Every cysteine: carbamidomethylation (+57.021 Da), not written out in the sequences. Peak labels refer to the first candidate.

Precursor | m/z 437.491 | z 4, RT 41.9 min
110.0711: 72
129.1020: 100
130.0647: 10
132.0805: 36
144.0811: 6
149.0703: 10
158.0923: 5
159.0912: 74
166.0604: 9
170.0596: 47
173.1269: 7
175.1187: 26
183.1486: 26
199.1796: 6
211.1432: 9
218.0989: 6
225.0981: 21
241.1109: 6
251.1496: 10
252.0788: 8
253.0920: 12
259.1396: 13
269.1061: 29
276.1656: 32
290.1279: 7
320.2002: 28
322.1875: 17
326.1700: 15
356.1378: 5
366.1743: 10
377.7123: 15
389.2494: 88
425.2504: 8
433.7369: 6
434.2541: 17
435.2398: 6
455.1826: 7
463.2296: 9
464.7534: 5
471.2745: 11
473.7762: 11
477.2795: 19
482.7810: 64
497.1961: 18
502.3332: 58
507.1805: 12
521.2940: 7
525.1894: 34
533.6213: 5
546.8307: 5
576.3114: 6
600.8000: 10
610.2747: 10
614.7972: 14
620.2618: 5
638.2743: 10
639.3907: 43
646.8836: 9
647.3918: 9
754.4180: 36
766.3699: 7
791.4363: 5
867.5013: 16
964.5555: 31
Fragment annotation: y1 +R = 175.1187, y2 +T = 276.1656, y3 +I = 389.2494, y4 +L = 502.3332, y5 +H = 639.3907, y5^2+ = 320.2002, y6 +D = 754.4180, y6^2+ = 377.7123, y7 +L = 867.5013, y7^2+ = 434.2541, y8 +P = 964.5555, y8^2+ = 482.7810, y8^3+ = 322.1875, y9^2+ +K = 546.8307, y11^2+ +SL = 646.8836, y12^3+ +H = 477.2795, b3 +WMH = 455.1826, y1-NH3 = 158.0923, y2-NH3 = 259.1396, y7-H2O^2+ = 425.2504, y8-H2O^2+ = 473.7762, b6-NH3 = 766.3699, b10-NH3^2+ = 614.7972, a2 = 290.1279, int. PL-CO = 183.1486, int. PL = 211.1432, int. HS = 225.0981, int. MH-CO = 241.1109, int. HL = 251.1496, int. DH = 253.0920, int. MH = 269.1061, int. PLD = 326.1700, int. MHS = 356.1378, int. LDH = 366.1743, int. PLDH = 463.2296, int. PLDHL = 576.3114, H immonium = 110.0711, W immonium = 159.0912
Plausible peptides:
  WMHSLKPLDHLITR - firm
Elemental formula: C80H127N23O19S
Measured neutral mass: 1745.935 Da

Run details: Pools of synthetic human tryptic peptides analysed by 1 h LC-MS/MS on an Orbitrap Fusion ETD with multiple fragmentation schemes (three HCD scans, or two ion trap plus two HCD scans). Conditions of this sample: run type: standard. Fragmented using HCD. Origin: chemical peptide synthesis.